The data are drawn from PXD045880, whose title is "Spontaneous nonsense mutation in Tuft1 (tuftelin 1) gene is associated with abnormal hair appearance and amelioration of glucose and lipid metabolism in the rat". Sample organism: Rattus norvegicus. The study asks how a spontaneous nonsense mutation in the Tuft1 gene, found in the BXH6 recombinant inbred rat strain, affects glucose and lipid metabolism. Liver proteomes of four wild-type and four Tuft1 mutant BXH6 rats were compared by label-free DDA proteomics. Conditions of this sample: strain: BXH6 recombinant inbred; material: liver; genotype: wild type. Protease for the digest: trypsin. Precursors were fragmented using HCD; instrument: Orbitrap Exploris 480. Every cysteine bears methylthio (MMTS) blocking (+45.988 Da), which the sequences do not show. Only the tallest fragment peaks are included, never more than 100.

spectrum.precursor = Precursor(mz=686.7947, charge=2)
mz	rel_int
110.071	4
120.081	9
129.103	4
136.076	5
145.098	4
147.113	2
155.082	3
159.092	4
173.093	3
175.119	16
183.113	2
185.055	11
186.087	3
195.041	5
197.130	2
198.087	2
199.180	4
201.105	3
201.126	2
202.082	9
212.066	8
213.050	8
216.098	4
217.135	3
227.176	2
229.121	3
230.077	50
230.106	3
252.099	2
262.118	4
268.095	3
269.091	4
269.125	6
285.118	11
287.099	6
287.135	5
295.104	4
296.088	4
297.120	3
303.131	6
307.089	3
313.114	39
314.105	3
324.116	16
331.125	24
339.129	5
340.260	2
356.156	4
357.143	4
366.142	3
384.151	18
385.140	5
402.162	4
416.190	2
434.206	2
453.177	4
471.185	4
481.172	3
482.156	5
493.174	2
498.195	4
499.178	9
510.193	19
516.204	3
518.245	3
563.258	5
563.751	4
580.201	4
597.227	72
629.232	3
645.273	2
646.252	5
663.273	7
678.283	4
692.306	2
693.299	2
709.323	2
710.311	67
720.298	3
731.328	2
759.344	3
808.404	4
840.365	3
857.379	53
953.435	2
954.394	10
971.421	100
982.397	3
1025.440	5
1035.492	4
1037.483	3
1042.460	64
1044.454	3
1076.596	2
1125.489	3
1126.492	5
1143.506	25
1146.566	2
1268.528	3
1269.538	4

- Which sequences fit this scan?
  DNTANFLSWCR
Confidence: very high

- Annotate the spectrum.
  y7 at 971.421 | y4 at 597.227 | y5 at 710.311 | y8 at 1042.460 | y6 at 857.379 | b2 at 230.077 | b3-H2O at 313.114 | y9 at 1143.506 | b3 at 331.125 | y3 at 510.193 | b4-H2O at 384.151 | y2 at 324.116 | y1 at 175.119 | y7-NH3 at 954.394 | imm F at 120.081 | a2 at 202.082 | b5-NH3 at 499.178 | b2-H2O at 212.066 | b2-NH3 at 213.050 | b6 at 663.273 | a3 at 303.131 | internal-NTA-H2O at 269.125 | internal-NTA at 287.135 | b4-NH3 at 385.140 | y8-NH3 at 1025.440 | b6-NH3 at 646.252 | internal-TA-CO at 145.098 | imm W at 159.092 | b4 at 402.162 | y4-NH3 at 580.201 | b5-H2O at 498.195 | internal-NT at 216.098 | precursor-NH3^2 at 678.283 | internal-NF at 262.118 | y2-NH3 at 307.089 | internal-TA-H2O at 155.082 | internal-TA at 173.093 | internal-AN at 186.087 | y9-H2O at 1125.489 | b5 at 516.204 | y3-NH3 at 493.174 | y5-H2O at 692.306 | internal-TANF at 434.206 | internal-NT-H2O at 198.087

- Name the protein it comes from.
  Similar to growth arrest-specific protein 2-mouse (Predicted), isoform CRA_b (Gas2, A6JBH5), residues 112 to 122.

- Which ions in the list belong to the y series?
  y1, y2, y3, y4, y5, y6, y7, y8 and y9.

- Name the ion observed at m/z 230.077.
  The annotation at m/z 230.077 is b2, which stands for the first 2 residues (DN), charge 1+.